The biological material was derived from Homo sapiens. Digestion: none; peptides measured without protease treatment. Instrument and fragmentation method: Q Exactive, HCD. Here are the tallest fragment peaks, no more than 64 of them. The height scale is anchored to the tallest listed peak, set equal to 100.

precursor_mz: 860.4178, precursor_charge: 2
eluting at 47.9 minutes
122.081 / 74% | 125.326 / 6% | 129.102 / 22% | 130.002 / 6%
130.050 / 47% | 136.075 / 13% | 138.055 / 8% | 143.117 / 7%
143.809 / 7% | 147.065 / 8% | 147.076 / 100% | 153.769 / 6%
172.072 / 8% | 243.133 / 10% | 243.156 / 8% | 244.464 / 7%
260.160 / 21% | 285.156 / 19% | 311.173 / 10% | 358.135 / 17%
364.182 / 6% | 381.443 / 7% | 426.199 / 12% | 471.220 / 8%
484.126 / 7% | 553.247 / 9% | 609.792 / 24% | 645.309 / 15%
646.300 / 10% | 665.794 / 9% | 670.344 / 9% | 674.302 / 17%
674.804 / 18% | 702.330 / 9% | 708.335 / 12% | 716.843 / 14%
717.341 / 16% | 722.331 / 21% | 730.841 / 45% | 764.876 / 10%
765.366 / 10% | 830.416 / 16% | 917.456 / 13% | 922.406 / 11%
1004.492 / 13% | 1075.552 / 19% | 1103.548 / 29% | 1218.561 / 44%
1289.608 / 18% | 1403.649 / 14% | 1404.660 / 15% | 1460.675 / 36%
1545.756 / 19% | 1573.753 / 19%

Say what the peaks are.
130.05 is y(1)-NH3 | 136.08 is imm(Y) | 147.08 is y(1) | 172.07 is NG internal | 243.13 is y(2)-NH3 | 260.16 is y(2) | 285.16 is NGI internal | 358.14 is DANG internal | 609.79 is b(11)^2 | 645.31 is b(12)^2 | 702.33 is b(13)^2 | 722.33 is b(14)-NH3^2 | 730.84 is b(14)^2 | 830.42 is b(7) | 1075.55 is a(10) | 1103.55 is b(10) | 1289.61 is b(12) | 1403.65 is b(13) | 1404.66 is b(13) M+1 | 1460.68 is b(14) | 1545.76 is a(15) | 1573.75 is b(15)

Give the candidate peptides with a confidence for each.
LPGRENYSSVDANGIQ
Confidence: 99%

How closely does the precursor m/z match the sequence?
Calculated m/z: 860.4185; error: -0.8 ppm.

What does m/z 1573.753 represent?
m/z 1573.753 represents b(15), namely the first 15 residues (LPGRENYSSVDANGI), charge 1+.

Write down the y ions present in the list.
y1 and y2.